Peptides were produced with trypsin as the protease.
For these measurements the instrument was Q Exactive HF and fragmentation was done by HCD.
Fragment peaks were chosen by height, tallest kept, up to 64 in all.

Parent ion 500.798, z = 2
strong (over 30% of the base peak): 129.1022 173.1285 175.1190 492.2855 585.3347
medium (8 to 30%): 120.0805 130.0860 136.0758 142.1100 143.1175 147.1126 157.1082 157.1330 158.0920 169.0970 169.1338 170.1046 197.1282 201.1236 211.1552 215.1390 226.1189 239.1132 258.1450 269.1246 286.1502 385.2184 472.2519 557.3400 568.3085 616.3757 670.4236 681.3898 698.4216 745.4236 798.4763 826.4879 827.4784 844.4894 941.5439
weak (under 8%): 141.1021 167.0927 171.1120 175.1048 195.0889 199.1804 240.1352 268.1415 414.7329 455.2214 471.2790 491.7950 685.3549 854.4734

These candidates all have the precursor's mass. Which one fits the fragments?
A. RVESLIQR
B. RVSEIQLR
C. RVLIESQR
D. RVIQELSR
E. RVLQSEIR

It's A: RVESLIQR.

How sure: 99%
Ions assigned:
y1-H2O	157.1082
y1-NH3	158.0920
internal-SL-CO	173.1285
y1	175.1190
internal-SL	201.1236
y2-NH3	286.1502
b3	385.2184
b4-NH3	455.2214
b4	472.2519
precursor-H2O^2	491.7950
precursor-NH3^2	492.2855
a5	557.3400
b5-NH3	568.3085
b5	585.3347
y5	616.3757
a6	670.4236
b6-NH3	681.3898
b6	698.4216
y6	745.4236
b7	826.4879
y7	844.4894